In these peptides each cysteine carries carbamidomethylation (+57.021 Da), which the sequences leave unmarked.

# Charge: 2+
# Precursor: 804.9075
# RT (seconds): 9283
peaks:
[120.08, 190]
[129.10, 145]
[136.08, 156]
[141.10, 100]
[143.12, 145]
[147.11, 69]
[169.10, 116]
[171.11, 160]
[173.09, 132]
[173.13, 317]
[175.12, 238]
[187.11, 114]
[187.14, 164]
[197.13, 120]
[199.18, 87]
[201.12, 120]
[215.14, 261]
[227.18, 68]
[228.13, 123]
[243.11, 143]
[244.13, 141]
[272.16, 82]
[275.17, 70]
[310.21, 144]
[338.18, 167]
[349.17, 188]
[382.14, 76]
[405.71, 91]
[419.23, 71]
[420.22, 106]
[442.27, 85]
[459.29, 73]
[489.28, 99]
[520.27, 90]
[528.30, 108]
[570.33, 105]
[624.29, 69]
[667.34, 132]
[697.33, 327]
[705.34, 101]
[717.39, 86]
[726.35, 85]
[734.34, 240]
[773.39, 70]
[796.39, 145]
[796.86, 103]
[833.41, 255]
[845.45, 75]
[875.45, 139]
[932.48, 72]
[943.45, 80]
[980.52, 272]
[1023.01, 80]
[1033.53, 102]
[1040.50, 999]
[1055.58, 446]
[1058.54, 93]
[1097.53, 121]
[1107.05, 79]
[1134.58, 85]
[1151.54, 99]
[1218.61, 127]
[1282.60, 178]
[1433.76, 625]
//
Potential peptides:
* TAAFM[Dioxidation]PLQEVSINR, 0.90
Mods: dioxidation on M5; Theoretical neutral mass: 1607.7977 Da; Error: +1.7 ppm; Intensity explained: 18%; Cleavages seen: 8 of 13; Residues whose order the peaks leave open: T1-A2, P6-L7, E9-V10, S11-N13
Marked peaks: 120.08 (F immonium); 173.09 (b2); 175.12 (y1); 244.13 (b3); 489.28 (y4); 528.30 (y9^2); 717.39 (y6); 796.39 (parent-NH3^2); 845.45 (y7); 1055.58 (y9); 1218.61 (y10)

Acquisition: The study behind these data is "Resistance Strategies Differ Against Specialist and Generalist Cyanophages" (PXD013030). The sample: organism: Synechococcus; treatment: cyanophage infection. The digest was prepared with trypsin. The mass spectrometer used was Q Exactive, with HCD as the fragmentation method.